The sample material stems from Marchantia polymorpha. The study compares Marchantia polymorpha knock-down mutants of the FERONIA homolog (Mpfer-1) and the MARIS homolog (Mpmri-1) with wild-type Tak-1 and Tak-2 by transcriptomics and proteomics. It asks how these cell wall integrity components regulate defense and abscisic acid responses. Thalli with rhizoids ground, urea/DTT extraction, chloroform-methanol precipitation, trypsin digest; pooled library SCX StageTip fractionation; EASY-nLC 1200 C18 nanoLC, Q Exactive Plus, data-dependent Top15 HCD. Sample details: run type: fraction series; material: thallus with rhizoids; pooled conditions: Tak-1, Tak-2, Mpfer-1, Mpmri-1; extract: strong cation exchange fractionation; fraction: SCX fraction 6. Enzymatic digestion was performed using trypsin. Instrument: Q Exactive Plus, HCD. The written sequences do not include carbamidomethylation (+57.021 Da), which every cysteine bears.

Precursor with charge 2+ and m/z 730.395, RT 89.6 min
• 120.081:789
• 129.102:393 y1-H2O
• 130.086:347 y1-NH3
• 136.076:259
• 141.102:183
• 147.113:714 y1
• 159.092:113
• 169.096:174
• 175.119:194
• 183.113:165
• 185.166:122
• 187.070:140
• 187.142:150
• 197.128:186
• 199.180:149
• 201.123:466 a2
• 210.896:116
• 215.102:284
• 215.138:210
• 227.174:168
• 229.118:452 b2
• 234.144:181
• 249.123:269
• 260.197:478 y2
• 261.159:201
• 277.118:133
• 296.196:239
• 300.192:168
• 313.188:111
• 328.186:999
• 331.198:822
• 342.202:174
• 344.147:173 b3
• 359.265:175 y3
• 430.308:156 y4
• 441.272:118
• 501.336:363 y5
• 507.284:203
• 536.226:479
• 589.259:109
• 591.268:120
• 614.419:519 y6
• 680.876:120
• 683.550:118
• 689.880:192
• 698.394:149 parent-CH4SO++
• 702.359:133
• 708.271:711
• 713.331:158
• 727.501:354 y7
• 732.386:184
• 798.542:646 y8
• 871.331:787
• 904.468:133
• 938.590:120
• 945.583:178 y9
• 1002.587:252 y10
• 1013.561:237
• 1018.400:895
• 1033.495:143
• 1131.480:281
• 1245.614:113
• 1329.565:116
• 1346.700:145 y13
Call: LDDNGM(ox)ALLAAVLK (0.99)
Molecular formula: C63H110N16O21S | Cleavages seen: 13 of 13 | Measured neutral mass: 1458.775 Da | Residues the ladder does not order: none